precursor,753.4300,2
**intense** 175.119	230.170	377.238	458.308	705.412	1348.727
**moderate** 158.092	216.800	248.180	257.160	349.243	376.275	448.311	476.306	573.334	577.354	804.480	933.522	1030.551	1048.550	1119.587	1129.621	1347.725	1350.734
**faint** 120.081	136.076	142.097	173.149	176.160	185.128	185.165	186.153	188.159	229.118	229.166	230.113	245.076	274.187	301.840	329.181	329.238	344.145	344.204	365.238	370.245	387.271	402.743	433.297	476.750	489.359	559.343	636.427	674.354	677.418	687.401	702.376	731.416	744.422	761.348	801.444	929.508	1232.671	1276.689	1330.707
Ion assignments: 175.119 y1, 274.187 y2, 387.271 y3, 458.308 y4, 573.334 y5, 702.376 y6, 801.444 y7, 929.508 y8, 1030.551 y9, 1129.621 y10, 377.238 b1, 476.306 b2, 577.354 b3, 705.412 b4, 804.480 b5, 933.522 b6, 1048.550 b7, 1119.587 b8, 1232.671 b9, 158.092 y1-NH3, 257.160 y2-NH3, 370.245 y3-NH3, 559.343 b3-H2O, 687.401 b4-H2O, 349.243 a1, 448.311 a2, 677.418 a4, 744.422 p-H2O++, 185.128 int(AL), 229.118 int(VE), 230.113 int(TQ), 245.076 int(ED), 329.181 int(VTQ), 344.145 int(VED), 120.081 Imm-F, 230.170 whole tag
Proposed peptide: [+229.1629]-FVTQVEDALVR
Estimated probability: 99%
Modifications: a TMT 6/10/11-plex tag on the N-terminus; Calculated monoisotopic mass: 1504.8452 Da; Explained intensity: 74%; Bonds covered: 10 of 10; Protein match: Hemocyanin type 1 (A0A7R6RYX0); Protein positions: 511-521; Measured neutral mass: 1504.845 Da; Cleavage: one end was not made by the enzyme; Residues whose order the peaks leave open: none

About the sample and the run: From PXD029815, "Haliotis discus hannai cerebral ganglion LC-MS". The sample under study is from Haliotis discus hannai. Recorded for this sample: run type: fraction series; material: cerebral ganglion; time of day: 00:00 (group D) and 12:00 (group L) mixed in TMT set. The protease here was trypsin. Mass spectrometer: LTQ FT. Fragmentation method: HCD.